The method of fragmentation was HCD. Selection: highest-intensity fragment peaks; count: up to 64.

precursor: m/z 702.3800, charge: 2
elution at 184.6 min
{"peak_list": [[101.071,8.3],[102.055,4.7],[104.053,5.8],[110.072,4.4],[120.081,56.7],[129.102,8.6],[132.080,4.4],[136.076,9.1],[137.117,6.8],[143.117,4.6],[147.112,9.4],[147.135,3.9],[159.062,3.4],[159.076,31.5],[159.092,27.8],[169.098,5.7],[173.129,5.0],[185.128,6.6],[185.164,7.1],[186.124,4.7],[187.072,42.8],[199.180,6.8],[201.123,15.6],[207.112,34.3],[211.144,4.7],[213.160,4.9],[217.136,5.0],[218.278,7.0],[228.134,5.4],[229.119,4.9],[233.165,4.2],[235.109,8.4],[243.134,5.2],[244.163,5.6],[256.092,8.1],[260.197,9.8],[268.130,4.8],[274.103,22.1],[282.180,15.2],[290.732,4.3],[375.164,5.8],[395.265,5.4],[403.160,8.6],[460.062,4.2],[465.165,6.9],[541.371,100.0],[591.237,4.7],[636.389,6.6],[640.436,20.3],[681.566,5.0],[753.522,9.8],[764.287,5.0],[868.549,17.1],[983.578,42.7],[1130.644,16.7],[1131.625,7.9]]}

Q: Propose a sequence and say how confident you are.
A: DASFDDLVPLALK (confidence 90%)

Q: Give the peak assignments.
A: 120.081 imm F | 129.102 y1-H2O+ | 147.112 y1+ | 159.076 a2+ | 185.128 int(LA) | 185.164 int(LV-CO) | 187.072 b2+ | 201.123 int(DL-CO) | 207.112 int(SF-CO) | 211.144 int(PL) | 213.160 int(LV) | 229.119 int(DL) | 235.109 int(SF) | 256.092 b3-H2O+ | 260.197 y2+ | 274.103 b3+ | 282.180 int(PLA) | 395.265 int(PLAL) | 403.160 b4-H2O+ | 465.165 int(SFDD) | 541.371 y5+ | 640.436 y6+ | 753.522 y7+ | 868.549 y8+ | 983.578 y9+ | 1130.644 y10+

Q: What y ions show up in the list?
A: y1, y2, y5, y6, y7, y8, y9 and y10.

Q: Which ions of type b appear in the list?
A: b2 and b3.